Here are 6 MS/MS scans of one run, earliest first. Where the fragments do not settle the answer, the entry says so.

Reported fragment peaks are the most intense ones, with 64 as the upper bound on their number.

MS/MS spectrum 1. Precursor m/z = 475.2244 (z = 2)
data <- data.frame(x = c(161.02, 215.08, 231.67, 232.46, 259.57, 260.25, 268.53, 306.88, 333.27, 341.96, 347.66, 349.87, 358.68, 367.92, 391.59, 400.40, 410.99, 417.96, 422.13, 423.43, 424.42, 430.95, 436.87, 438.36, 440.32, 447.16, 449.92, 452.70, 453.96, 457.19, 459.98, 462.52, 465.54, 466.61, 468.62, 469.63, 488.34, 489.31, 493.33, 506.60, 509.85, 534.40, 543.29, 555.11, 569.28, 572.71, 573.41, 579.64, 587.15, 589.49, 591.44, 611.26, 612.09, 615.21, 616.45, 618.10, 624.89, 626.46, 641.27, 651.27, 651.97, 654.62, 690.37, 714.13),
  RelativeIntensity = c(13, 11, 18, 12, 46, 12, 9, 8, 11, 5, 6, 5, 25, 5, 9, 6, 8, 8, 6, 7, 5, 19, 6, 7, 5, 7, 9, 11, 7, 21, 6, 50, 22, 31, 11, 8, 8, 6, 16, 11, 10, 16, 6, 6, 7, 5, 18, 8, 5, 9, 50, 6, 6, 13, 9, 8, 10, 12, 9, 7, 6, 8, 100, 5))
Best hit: not identified

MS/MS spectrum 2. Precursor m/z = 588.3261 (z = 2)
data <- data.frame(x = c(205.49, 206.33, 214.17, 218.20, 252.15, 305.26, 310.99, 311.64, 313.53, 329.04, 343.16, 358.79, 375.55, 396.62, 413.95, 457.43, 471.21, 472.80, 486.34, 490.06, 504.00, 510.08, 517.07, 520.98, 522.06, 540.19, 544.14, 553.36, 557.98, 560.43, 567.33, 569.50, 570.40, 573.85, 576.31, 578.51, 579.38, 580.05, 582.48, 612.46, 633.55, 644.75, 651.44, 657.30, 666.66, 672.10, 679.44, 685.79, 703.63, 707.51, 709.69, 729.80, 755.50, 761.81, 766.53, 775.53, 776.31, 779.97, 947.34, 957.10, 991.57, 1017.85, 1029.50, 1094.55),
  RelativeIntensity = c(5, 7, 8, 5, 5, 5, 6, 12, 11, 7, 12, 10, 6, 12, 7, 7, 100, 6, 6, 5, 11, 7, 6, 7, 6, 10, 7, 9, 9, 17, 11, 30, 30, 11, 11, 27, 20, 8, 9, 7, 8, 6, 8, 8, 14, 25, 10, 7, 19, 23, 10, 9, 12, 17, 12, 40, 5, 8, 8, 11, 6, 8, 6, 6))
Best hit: no confident match

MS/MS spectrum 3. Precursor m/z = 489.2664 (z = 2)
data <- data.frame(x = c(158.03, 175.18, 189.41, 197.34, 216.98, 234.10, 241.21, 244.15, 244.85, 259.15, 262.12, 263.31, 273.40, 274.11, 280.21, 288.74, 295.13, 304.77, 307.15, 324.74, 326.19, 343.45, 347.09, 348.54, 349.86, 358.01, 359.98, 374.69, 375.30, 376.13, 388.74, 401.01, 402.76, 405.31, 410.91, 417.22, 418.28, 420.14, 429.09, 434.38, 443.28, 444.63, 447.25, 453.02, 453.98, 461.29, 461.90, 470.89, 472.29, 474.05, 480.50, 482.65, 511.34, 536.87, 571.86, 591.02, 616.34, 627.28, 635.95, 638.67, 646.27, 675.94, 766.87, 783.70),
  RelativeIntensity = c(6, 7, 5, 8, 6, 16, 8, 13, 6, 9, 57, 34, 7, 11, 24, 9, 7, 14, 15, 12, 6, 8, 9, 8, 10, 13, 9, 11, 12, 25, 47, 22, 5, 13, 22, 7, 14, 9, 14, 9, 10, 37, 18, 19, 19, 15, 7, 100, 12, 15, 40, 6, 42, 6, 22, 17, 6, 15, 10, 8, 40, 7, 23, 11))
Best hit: none found

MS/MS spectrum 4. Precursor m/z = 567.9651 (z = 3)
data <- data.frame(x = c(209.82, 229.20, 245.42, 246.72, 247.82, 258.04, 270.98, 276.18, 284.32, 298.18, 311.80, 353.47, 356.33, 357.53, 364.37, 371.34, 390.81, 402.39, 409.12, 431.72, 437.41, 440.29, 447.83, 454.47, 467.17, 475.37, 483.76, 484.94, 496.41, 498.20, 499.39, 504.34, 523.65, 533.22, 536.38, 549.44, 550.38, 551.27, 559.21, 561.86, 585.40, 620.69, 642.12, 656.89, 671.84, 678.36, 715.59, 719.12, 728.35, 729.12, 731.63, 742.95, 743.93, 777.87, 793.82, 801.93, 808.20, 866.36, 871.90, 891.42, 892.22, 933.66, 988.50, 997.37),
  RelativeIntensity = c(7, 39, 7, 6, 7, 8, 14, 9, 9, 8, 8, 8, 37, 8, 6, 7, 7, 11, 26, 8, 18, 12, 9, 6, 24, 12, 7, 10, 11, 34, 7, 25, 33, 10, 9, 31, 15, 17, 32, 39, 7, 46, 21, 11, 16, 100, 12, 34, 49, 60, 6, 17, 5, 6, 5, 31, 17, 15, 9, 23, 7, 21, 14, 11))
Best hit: unknown

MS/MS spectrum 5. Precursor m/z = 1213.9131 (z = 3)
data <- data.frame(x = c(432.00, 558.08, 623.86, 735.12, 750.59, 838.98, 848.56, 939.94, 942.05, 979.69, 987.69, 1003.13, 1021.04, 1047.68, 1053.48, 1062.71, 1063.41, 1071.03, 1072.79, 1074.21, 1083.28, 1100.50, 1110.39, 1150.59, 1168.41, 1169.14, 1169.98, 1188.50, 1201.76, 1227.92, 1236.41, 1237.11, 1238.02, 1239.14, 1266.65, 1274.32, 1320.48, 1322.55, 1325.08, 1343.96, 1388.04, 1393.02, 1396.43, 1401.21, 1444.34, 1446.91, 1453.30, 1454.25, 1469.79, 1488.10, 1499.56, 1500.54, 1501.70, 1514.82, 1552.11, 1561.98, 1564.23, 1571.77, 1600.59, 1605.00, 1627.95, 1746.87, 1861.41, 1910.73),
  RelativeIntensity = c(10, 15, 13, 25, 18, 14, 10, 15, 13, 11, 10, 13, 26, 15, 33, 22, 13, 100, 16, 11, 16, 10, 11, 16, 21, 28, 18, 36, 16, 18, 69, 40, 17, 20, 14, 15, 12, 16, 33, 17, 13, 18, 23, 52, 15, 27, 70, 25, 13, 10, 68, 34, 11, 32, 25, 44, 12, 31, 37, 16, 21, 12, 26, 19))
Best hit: AGSGLLLNLDDVPQRETEMTPYEMMLSESQER
Confidence in the match: high, 90%
Calculated mass: 3638.6902 Da | Explained intensity: 47%
Ion assignments:
m/z 432.00: y3
m/z 735.12: y6
m/z 1047.68: y26^3+
m/z 1071.03: b20^2+
m/z 1110.39: y9
m/z 1150.59: b12-H2O
m/z 1168.41: b12
m/z 1188.50: y19^2+
m/z 1236.41: y20^2+
m/z 1343.96: y22^2+
m/z 1396.43: b25^2+
m/z 1401.21: y23^2+
m/z 1444.34: b26-H2O^2+
m/z 1453.30: b26^2+
m/z 1499.56: y12
m/z 1500.54: y12 M+1
m/z 1514.82: y25^2+
m/z 1552.11: b28-H2O^2+
m/z 1600.59: y13
m/z 1605.00: b29^2+
m/z 1627.95: y27^2+

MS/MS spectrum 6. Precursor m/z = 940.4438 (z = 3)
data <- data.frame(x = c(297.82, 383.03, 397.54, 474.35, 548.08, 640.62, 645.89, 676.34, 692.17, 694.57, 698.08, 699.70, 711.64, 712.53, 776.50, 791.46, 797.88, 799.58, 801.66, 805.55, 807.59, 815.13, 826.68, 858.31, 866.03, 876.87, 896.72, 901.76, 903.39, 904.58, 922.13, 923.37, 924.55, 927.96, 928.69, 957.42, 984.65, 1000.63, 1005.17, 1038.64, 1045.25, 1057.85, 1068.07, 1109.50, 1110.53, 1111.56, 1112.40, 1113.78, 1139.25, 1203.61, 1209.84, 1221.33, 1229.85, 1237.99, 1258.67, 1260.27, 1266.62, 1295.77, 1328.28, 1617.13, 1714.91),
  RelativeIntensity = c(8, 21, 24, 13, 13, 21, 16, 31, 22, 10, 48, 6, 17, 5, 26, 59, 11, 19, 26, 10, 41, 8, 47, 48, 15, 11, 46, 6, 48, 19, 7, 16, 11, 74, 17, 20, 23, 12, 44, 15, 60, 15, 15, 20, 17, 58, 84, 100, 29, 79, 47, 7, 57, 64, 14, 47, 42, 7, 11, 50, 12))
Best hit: no reliable match

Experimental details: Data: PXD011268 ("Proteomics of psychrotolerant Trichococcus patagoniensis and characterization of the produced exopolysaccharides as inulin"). The sample was obtained from Trichococcus patagoniensis. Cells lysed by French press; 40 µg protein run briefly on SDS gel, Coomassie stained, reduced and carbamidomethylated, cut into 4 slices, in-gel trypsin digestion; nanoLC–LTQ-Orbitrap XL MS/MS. Sample details: strain: DSM 18806T; material: cells; treatment: growth at 30 °C; extract: French press lysate, in-gel tryptic digest; fraction: gel slice a. The digestion used trypsin. Fragmentation technique: CID. Fragments were measured at unit resolution, so match them within 0.5 m/z.